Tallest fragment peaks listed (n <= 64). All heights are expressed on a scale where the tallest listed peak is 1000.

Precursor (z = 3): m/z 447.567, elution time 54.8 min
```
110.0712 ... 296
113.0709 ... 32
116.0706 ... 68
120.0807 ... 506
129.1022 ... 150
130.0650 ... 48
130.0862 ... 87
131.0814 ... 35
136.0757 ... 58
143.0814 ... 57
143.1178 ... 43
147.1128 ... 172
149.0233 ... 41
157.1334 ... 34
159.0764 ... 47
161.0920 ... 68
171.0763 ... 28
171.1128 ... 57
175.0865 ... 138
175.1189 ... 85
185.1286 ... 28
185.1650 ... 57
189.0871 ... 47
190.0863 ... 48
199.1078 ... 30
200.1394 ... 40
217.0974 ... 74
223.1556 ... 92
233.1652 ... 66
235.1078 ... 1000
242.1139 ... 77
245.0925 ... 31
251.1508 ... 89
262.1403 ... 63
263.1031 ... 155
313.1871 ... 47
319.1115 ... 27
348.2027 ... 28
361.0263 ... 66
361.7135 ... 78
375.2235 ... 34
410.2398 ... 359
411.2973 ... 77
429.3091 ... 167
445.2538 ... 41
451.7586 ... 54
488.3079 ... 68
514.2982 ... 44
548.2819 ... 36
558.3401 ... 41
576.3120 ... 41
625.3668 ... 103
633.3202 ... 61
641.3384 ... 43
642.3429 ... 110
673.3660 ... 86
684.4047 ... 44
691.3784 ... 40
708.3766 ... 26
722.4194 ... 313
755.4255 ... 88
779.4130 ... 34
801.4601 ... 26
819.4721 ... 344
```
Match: DFASTPPHLLDK
Confidence in the match: 99%
Mods: none
Backbone bonds with an ion: 8 of 11
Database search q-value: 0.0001
Organism: Dehalobacter restrictus
Order taken from the database: D1-F2, A3-T5
Fragment matches: 110.0712 immonium H, 120.0807 immonium F, 129.1022 y1-H2O, 130.0862 y1-NH3, 131.0814 internal AS-CO, 147.1128 y1, 159.0764 internal AS, 161.0920 internal ST-CO, 171.0763 internal ST-H2O, 171.1128 internal TP-CO, 189.0871 internal ST, 199.1078 internal TP, 223.1556 internal HL-CO, 235.1078 a2, 245.0925 b2-H2O, 251.1508 internal HL, 262.1403 y2, 263.1031 b2, 313.1871 y5²⁺, 348.2027 internal PHL, 361.7135 y6²⁺, 375.2235 y3, 410.2398 y7²⁺, 445.2538 internal PPHL, 451.7586 y8-H2O²⁺, 488.3079 y4, 558.3401 internal PPHLL, 576.3120 internal PHLLD, 625.3668 y5, 673.3660 internal PPHLLD, 722.4194 y6, 801.4601 y7-H2O, 819.4721 y7

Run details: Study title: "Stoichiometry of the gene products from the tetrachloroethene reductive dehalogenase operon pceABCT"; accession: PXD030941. The analysed material came from Dehalobacter restrictus. Proteolysis: trypsin. Spectra were recorded on Orbitrap Exploris 480 using HCD fragmentation.